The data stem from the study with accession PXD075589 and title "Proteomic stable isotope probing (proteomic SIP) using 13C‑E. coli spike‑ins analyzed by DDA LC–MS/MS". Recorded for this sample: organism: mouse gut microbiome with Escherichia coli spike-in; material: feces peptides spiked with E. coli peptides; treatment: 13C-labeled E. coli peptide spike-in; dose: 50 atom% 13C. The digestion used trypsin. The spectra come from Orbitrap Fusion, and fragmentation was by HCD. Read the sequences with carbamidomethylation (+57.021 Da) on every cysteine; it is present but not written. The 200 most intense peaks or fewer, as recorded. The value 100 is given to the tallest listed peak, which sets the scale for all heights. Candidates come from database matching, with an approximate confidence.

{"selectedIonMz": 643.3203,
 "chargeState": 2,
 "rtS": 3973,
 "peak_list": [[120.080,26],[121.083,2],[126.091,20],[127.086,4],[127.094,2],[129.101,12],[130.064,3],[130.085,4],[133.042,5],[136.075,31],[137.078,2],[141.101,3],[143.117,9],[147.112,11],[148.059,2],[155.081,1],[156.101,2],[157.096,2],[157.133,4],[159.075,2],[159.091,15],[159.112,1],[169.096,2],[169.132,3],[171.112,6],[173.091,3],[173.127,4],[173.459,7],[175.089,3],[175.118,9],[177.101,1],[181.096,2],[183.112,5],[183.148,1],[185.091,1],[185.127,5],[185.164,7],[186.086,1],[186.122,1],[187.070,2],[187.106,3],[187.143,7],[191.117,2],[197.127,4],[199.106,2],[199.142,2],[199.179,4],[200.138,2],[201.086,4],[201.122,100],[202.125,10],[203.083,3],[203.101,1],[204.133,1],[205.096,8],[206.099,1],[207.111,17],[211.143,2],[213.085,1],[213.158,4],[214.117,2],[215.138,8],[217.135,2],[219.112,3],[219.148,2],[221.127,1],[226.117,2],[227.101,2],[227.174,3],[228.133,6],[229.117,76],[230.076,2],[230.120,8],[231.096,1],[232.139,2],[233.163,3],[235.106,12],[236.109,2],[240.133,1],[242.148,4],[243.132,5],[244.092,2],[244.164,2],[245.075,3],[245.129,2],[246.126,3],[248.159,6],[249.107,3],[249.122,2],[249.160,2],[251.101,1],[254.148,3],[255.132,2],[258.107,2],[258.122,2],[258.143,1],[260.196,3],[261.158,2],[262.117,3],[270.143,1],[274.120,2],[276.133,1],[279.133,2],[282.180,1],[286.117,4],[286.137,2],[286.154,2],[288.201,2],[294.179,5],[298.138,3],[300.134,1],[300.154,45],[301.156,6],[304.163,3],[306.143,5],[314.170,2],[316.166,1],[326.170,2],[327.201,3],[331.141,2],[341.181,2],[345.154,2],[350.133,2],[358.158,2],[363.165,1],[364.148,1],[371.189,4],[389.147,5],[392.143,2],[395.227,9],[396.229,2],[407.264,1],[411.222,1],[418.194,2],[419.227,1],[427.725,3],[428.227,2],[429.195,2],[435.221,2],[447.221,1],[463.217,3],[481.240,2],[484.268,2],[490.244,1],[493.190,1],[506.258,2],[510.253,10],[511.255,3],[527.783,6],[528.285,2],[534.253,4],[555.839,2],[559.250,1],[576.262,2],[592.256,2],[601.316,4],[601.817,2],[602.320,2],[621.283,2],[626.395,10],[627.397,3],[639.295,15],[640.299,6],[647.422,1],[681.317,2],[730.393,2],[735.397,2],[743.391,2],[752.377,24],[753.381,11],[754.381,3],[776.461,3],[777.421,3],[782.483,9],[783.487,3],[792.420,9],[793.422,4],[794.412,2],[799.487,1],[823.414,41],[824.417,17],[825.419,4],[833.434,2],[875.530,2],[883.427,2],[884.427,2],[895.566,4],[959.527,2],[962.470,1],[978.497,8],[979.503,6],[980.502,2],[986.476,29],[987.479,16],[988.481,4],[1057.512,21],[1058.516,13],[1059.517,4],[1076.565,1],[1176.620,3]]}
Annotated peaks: 147.112 is y1; 248.159 is y2; 395.227 is y3; 510.253 is y4; 639.295 is y5; 752.377 is y6; 823.414 is y7; 986.476 is y8; 1057.512 is y9; 229.117 is b2; 300.154 is b3; 463.217 is b4; 534.253 is b5; 129.101 is y1-18; 130.085 is y1-17; 621.283 is y5-18; 201.122 is a2; 435.221 is a4; 506.258 is a5; 157.133 is internal LA-28; 185.127 is internal LA; 207.111 is internal AY-28; 215.138 is internal IE-28; 221.127 is internal FT-28; 235.106 is internal AY; 243.132 is internal IE; 245.075 is internal ED; 249.122 is internal FT; 306.143 is internal AYA; 314.170 is internal AIE; 358.158 is internal IED; 364.148 is internal DFT; 392.143 is internal EDF; 419.227 is internal LAYA; 429.195 is internal AIED; 493.190 is internal EDFT; 120.080 is imm(F); 136.075 is imm(Y); 121.083 is imm(F) 13C; 137.078 is imm(Y) 13C; 202.125 is a2 13C; 230.120 is b2 13C; 236.109 is internal AY 13C; 249.160 is y2 13C; 301.156 is b3 13C; 396.229 is y3 13C; 511.255 is y4 13C; 640.299 is y5 13C; 753.381 is y6 13C; 754.381 is y6 13C2; 824.417 is y7 13C; 825.419 is y7 13C2; 987.479 is y8 13C; 988.481 is y8 13C2; 1058.516 is y9 13C; 1059.517 is y9 13C2
Sequence: DLAYAIEDFTK
How sure: 99%
Competing matches: none found
Modifications: none | Chemical formula: C59H88N12O20 | Theoretical neutral mass: 1284.6238 Da | Explained intensity: 60% | Bonds covered: 9 of 10 | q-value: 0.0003 | Precursor neutral mass: 1284.626 Da | Order taken from the database: D1-L2